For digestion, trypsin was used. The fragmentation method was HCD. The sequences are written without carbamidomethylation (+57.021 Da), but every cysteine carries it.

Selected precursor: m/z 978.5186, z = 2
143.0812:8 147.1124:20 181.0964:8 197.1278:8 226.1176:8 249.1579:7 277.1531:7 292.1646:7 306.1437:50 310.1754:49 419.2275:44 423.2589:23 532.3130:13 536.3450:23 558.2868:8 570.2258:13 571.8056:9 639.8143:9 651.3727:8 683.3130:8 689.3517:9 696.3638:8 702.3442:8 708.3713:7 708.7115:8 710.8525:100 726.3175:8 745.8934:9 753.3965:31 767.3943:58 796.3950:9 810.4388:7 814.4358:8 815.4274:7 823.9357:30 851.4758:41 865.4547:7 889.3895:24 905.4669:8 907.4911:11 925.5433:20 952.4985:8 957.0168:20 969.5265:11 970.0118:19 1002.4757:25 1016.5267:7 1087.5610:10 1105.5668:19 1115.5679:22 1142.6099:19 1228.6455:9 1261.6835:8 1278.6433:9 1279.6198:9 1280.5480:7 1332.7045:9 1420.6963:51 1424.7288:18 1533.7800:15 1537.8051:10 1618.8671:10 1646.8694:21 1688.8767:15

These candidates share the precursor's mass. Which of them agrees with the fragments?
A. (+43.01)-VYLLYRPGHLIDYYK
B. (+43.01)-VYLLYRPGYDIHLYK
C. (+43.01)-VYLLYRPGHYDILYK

The answer is C.

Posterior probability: 99%
Fragment assignments:
b1	143.0812
y1	147.1124
YL-CO internal	249.1579
YL internal	277.1531
y2-H2O	292.1646
b2	306.1437
y2	310.1754
b3	419.2275
y3	423.2589
b4	532.3130
y4	536.3450
PGHYD internal	570.2258
b9^2	571.8056
y5	651.3727
PGHYDI internal	683.3130
b11-NH3^2	702.3442
b11^2	710.8525
b12^2	767.3943
y6	814.4358
b13-NH3^2	815.4274
b13^2	823.9357
b6	851.4758
b14^2	905.4669
y14^2	907.4911
precursor-NH3^2	970.0118
y9-H2O	1087.5610
y9	1105.5668
b9	1142.6099
b11	1420.6963
y11	1424.7288
b12	1533.7800
y12	1537.8051
a13	1618.8671
b13	1646.8694